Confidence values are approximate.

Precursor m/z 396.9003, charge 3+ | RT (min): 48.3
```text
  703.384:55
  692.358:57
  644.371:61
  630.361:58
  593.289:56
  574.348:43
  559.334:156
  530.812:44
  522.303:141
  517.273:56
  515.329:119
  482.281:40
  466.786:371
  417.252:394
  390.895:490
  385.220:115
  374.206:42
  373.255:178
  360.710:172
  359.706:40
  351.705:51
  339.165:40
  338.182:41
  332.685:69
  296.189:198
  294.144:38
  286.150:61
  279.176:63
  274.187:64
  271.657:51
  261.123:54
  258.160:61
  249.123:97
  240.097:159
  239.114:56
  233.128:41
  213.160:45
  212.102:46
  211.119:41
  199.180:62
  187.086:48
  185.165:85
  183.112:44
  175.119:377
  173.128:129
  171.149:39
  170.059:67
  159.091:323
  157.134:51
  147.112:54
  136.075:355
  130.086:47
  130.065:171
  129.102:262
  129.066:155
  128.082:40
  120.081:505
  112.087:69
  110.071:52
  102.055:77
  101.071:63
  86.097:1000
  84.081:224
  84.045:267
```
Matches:
1) QQVLEFLRR, 90%
Mods: none | Calculated mass: 1187.6775 Da | Precursor error: +1.3 ppm | Matched intensity: 56% | Bond coverage: 6 of 8 | Precursor neutral mass: 1187.679 Da | Order taken from the database: F6-R8
Fragment annotation:
E-H2O immonium	84.045
L/I immonium	86.097
a1	101.071
E immonium	102.055
R-NH3 immonium	112.087
F immonium	120.081
y1	175.119
int VL-CO	185.165
int VL	213.160
b2-H2O	239.114
b2-NH3	240.097
y4 2+	296.189
b3-H2O	338.182
b3-NH3	339.165
y5-H2O 2+	351.705
y5 2+	360.710
precursor-H2O 3+	390.895
y6 2+	417.252
y7 2+	466.786
y8-NH3 2+	522.303
y8 2+	530.812
y4-NH3	574.348
y5-NH3	703.384
Probably co-isolated: AGKPYLWVVR [z=3] - b2 129.066, y2 274.187, y3 373.255, b5 517.273, y4 559.334, b6 630.361

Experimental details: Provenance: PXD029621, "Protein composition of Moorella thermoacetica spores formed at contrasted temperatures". In terms of species, the sample is from Moorella thermoacetica ATCC 39073. Experimental condition: strain: ATCC 39073; material: spores; treatment: sporulation at 55 °C; medium: meat liver agar; extract: total spore protein extract. The proteins had been digested by trypsin. Recorded with HCD fragmentation (instrument: Exactive Plus).